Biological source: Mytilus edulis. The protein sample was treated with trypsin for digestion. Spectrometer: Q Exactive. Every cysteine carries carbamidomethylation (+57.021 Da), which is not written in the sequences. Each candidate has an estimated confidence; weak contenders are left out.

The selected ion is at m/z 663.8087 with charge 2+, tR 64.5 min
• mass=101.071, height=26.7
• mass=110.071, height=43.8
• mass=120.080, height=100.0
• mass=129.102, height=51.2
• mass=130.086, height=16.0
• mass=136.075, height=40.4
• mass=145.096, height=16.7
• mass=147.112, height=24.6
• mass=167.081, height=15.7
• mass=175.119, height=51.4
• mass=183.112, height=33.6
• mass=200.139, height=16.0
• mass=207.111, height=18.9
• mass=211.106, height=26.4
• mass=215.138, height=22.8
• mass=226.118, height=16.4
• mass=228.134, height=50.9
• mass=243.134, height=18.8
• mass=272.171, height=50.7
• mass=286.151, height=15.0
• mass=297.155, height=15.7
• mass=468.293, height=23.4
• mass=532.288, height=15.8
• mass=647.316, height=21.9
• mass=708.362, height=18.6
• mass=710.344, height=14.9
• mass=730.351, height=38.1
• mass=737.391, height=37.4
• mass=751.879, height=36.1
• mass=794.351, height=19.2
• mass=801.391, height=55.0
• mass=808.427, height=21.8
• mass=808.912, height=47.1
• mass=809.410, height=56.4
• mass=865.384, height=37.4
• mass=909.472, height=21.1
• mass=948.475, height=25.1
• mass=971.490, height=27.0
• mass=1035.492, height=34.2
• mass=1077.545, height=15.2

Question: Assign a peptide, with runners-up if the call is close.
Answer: LNSFAM[Oxidation]DM[Oxidation]IPR (very likely)

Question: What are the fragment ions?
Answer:
immonium F	120.080
y7-CH4SO	801.391
y1	175.119
b2	228.134
y2	272.171
y6-CH4SO	730.351
y7	865.384
y9-CH4SO	1035.492
b2-NH3	211.106
y4-CH4SO	468.293
y5	647.316
y6	794.351
a2	200.139
y4	532.288
b3-H2O	297.155

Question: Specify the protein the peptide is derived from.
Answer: proton-translocating NAD(P)(+) transhydrogenase (MEDL_67660, A0A8S3VMN0), residues 161 to 171.

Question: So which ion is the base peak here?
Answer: At m/z 120.080 the ion is immonium F, which denotes the immonium ion of phenylalanine.